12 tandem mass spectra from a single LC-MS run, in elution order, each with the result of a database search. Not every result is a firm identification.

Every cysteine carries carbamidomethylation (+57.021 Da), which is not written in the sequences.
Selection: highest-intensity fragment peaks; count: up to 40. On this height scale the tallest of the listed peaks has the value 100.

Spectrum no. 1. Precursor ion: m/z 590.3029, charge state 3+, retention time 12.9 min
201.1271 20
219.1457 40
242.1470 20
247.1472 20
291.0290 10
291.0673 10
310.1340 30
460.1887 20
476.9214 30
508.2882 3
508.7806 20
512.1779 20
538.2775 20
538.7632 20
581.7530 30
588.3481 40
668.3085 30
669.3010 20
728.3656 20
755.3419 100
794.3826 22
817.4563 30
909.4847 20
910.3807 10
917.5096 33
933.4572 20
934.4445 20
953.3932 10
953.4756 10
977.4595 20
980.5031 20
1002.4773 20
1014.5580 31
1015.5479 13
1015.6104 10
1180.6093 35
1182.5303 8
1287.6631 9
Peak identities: 588.35: y_5, 668.31: b_7, 755.34: b_8, 917.51: y_8, 1014.56: y_9, 1287.66: y_12
Rank 1: RGPNGEGSPTEVNSVLR (high)
Residues the ladder does not order: R1-G5, E6-G7, T10-V12, N13-R17

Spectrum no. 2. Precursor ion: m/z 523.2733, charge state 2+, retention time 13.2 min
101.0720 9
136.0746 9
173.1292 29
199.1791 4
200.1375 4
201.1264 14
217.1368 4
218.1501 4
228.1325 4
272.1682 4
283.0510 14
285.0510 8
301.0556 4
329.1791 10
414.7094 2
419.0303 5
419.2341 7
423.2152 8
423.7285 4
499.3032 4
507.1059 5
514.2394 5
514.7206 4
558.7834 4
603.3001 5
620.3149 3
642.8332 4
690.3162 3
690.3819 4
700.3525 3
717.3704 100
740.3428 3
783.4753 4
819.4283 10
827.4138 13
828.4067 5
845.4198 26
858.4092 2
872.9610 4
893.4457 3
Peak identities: 173.13: a_2, 201.13: b_2, 272.17: y_2, 329.18: b_3, 414.71: y_7-NH3^2, 419.23: y_3, 423.22: y_7^2, 603.30: y_5-NH3, 620.31: y_5, 700.35: y_6-NH3, 717.37: y_6, 827.41: y_7-H2O, 828.41: y_7-NH3, 845.42: y_7
Rank 1: SIQPSNFPR (very high)
Residues the ladder does not order: S1-I2, S5-N6, P8-R9

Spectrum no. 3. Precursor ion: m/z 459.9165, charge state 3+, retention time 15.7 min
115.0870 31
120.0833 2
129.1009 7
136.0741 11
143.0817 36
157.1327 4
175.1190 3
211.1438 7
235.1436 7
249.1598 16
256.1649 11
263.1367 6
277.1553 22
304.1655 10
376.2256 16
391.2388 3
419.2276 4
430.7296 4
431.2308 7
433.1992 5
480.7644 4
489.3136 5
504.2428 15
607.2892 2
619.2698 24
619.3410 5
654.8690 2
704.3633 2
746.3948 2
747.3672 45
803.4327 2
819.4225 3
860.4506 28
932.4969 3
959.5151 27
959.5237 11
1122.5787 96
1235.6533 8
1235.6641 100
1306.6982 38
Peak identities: 115.09: a_2, 136.07: Imm-Y, 143.08: b_2, 175.12: y_1, 235.14: int. YV-CO, 249.16: int. LY-CO, 256.16: b_3, 263.14: int. YV, 277.16: int. LY, 304.17: y_2, 376.23: int. LYV, 419.23: b_4, 430.73: y_7^2, 433.20: y_3, 504.24: y_4, 619.27: y_5, 747.37: y_6, 860.45: y_7, 959.52: y_8, 1122.58: y_9, 1235.66: y_10, 1306.70: y_11
Rank 1: AALYVIKDAEER (very high)
Residues the ladder does not order: none

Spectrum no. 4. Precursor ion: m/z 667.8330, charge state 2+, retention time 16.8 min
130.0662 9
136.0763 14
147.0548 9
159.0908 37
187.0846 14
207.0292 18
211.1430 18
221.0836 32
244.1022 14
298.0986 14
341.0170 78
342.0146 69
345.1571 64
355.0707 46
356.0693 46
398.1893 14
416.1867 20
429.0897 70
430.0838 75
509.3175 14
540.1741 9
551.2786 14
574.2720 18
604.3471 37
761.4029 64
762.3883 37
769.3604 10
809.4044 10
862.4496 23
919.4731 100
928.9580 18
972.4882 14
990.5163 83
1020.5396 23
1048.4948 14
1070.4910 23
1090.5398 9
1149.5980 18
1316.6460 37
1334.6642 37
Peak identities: 159.09: Imm-W, 345.16: b_3, 398.19: b_4-H2O, 416.19: b_4, 574.27: b_6, 761.40: y_7, 862.45: y_8, 919.47: y_9, 972.49: y_10-H2O, 990.52: y_10, 1334.66: precursor
Rank 1: TGWAGTPITDSTK (high)
Residues the ladder does not order: T1-W3, P7-K13

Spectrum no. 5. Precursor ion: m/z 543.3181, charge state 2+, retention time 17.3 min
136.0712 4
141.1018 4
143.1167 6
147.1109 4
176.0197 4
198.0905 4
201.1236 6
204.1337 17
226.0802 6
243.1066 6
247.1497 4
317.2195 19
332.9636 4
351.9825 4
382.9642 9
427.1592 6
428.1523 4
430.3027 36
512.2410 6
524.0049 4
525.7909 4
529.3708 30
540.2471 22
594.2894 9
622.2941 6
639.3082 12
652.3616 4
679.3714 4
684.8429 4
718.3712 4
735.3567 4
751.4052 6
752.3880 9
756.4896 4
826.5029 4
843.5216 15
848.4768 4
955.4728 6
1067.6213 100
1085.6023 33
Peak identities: 147.11: y_1, 204.13: y_2, 226.08: b_2-NH3, 243.11: b_2, 317.22: y_3, 427.16: b_4-NH3, 430.30: y_4, 529.37: y_5, 540.25: b_5-NH3, 639.31: b_6-NH3, 751.41: b_7-H2O, 752.39: b_7-NH3, 756.49: y_7, 826.50: y_8-NH3, 843.52: y_8
Rank 1: QNSNLVILGK (very high)
Residues the ladder does not order: Q1-N2, N4-L5

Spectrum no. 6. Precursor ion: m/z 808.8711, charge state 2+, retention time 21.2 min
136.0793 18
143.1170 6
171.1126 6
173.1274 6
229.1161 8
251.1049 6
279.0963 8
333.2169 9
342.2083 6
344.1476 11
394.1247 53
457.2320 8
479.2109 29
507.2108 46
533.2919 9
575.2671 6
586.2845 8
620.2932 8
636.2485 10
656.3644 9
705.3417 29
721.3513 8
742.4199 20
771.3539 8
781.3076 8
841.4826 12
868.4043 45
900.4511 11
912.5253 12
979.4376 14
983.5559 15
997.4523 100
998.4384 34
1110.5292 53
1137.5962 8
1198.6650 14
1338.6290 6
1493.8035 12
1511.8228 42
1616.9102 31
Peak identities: 229.12: int. DL, 251.10: a_2, 279.10: b_2, 333.22: y_3, 344.15: int. DDL, 394.12: b_3, 457.23: int. DDLI, 479.21: a_4, 507.21: b_4, 533.29: y_5, 620.29: b_5, 705.34: y_7, 868.40: y_8, 979.44: y_9-H2O, 997.45: y_9, 1110.53: y_10, 1338.63: y_12
Rank 1: YDDLIEYGDEASVK (very high)
Residues the ladder does not order: Y1-D2, G8-D9, E10-A11, S12-K14

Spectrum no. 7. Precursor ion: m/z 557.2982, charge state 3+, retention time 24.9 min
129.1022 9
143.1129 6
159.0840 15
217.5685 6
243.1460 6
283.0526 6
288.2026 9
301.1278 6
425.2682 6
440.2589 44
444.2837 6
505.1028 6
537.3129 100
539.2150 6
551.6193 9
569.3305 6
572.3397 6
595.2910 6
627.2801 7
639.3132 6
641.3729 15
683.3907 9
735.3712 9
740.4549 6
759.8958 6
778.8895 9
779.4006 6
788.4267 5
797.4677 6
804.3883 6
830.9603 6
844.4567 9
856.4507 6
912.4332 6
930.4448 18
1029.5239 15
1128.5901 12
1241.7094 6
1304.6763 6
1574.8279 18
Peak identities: 243.15: b_2, 288.20: y_2, 425.27: y_3, 551.62: precursor-NH3^3, 572.34: y_4, 641.37: b_5, 740.45: b_6, 797.47: b_7, 912.43: y_8-H2O, 930.44: y_8, 1029.52: y_9, 1128.59: y_10
Rank 1: KNWIVVGADDFHLR (very high)
Residues the ladder does not order: K1-N2, W3-I4, A8-D10, L13-R14

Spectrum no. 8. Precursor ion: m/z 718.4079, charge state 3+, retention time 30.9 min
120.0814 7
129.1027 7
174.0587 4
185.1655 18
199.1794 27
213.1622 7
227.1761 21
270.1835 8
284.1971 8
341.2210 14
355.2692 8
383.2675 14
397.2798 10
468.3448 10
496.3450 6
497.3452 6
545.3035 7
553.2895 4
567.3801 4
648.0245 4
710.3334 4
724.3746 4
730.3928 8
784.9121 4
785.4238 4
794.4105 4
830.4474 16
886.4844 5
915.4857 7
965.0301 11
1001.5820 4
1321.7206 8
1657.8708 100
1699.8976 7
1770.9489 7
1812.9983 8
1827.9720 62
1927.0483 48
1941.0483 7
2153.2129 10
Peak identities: 120.08: Imm-F, 185.17: int. LV-CO, 199.18: a_2, 213.16: int. LV, 227.18: b_2, 270.18: int. LVG, 355.27: a_4, 383.27: b_4, 496.35: b_5, 545.30: y_4, 724.37: y_11^2, 1657.87: y_13, 1770.95: y_14, 1827.97: y_15, 1927.05: y_16, 2153.21: precursor
Rank 1: LLVGLPINNELRFEERLQ (high)
Residues the ladder does not order: P6-I7, N8-E14, E15-Q18

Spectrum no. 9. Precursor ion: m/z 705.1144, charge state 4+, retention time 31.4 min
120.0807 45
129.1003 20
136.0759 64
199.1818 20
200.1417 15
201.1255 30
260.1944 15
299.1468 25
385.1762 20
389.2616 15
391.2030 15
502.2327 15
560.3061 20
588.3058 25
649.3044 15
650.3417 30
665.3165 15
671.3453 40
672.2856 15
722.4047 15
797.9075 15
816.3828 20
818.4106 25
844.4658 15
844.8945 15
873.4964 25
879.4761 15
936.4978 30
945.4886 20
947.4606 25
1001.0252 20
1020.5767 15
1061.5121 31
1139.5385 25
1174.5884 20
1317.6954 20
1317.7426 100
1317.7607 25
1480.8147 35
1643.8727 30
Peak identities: 120.08: Imm-F, 136.08: Imm-Y, 201.13: int. SI, 260.19: y_2, 391.20: int. NLY, 671.35: b_6, 818.41: b_7, 873.50: y_7, 947.46: b_8, 1020.58: y_8, 1061.51: b_9, 1174.59: b_10, 1317.74: y_11, 1480.81: y_12, 1643.87: y_13
Rank 1: KDLEGQFENLYYPSIFENKELLK (high)
Residues the ladder does not order: K1-Q6, P13-I15, E17-L21, L22-K23

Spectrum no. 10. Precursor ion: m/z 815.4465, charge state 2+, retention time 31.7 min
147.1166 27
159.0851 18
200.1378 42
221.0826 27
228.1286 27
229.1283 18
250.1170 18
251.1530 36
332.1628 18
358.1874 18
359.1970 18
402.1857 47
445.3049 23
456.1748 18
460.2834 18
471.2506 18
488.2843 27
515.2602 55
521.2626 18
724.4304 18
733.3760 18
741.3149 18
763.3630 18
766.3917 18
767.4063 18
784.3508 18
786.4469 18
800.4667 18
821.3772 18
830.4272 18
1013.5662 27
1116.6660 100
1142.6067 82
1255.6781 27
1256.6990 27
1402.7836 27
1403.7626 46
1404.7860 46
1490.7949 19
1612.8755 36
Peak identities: 200.14: a_2, 488.28: b_4, 1013.57: y_9, 1142.61: y_10, 1255.68: y_11, 1402.78: y_12
Rank 1: QVFLEDLNPNSLIK (high)
Residues the ladder does not order: Q1-V2, D6-K14

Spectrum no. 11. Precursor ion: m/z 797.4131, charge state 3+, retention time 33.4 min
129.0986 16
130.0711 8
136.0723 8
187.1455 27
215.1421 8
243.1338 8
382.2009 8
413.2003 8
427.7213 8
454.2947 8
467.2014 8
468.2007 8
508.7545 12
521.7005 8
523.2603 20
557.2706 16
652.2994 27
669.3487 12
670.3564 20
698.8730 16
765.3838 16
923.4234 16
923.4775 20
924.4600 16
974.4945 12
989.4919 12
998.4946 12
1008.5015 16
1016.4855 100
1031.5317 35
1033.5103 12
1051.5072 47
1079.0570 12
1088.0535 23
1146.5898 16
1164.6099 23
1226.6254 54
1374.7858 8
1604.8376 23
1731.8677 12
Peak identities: 136.07: Imm-Y, 243.13: int. EI, 523.26: y_5, 652.30: y_6, 669.35: b_6, 765.38: y_7, 998.49: b_9-H2O, 1016.49: b_9, 1033.51: y_11-H2O, 1051.51: y_11, 1146.59: y_12-H2O, 1164.61: y_12, 1226.63: b_11
Rank 1: IPDEITSPYPIIGAGTIESGFGR (high)
Residues the ladder does not order: I1-T6, S7-Y9, P10-I11, G13-T16, S19-R23

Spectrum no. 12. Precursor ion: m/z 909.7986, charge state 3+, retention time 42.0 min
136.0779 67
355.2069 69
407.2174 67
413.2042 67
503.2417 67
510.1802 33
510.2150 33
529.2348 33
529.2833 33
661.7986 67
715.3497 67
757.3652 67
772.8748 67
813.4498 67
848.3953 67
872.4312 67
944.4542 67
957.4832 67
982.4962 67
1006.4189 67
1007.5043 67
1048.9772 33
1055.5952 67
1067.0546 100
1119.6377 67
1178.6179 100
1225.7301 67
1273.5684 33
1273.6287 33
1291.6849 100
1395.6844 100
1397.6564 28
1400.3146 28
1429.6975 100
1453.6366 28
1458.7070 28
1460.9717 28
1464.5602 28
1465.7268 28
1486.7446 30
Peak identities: 355.21: y_3, 715.35: y_12^2, 772.87: y_13^2, 957.48: y_8, 982.50: b_9-NH3, 1007.50: y_17^2, 1429.70: y_12
Rank 1: STLANNLWVALDPDFLLTMEQHAK (low)

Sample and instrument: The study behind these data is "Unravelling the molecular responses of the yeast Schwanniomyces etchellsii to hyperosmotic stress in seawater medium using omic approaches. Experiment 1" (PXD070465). Sample conditions: organism: Schwanniomyces etchellsii; strain: CECT 11406; material: yeast cells. Proteolytic enzyme: trypsin. The experiment used TripleTOF 6600+ as its mass spectrometer.